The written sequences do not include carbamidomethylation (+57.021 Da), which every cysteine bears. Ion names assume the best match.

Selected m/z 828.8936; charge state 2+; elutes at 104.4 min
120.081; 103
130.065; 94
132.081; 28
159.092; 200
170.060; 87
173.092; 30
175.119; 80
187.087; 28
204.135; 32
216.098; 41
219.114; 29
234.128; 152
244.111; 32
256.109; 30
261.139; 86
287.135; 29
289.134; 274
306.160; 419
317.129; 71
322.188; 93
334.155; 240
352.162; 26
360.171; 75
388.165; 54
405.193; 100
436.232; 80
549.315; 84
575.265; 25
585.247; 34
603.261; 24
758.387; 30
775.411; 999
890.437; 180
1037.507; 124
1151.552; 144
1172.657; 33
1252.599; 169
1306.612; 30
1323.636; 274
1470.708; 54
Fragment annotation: 175.119 (y1 +R) | 322.188 (y2 +F) | 436.232 (y3 +N) | 549.315 (y4 +I) | 775.411 (y6 +PE) | 890.437 (y7 +D) | 1037.507 (y8 +F) | 1151.552 (y9 +N) | 1252.599 (y10 +T) | 1323.636 (y11 +A) | 1470.708 (y12 +F) | 334.155 (b2 +WF) | 405.193 (b3 +A) | 758.387 (y6-17) | 1306.612 (y11-17) | 603.261 (b5-17) | 306.160 (a2) | 173.092 (internal-AT) | 216.098 (internal-TN) | 219.114 (internal-FA) | 287.135 (internal-ATN) | 120.081 (F immonium) | 159.092 (W immonium)
Candidate peptides:
1. WFATNFDPEINFR	99%
Modifications: none | Elemental formula: C79H105N19O21 | Calculated monoisotopic mass: 1655.7732 Da | Mass error: -0.4 ppm | Protein: Carboxynorspermidine dehydrogenase (Pden_2955, A1B695) | Residues: 184-196 | Order not shown by the fragments: P8-E9

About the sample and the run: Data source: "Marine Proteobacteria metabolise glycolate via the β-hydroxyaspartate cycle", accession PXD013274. The material is from Paracoccus denitrificans PD1222. Sample conditions: strain: PD1222; material: cells; time: mid-exponential phase; extract: SDS lysate, tryptic peptides (SP3). The proteins had been digested by trypsin. Which instrument? Q Exactive.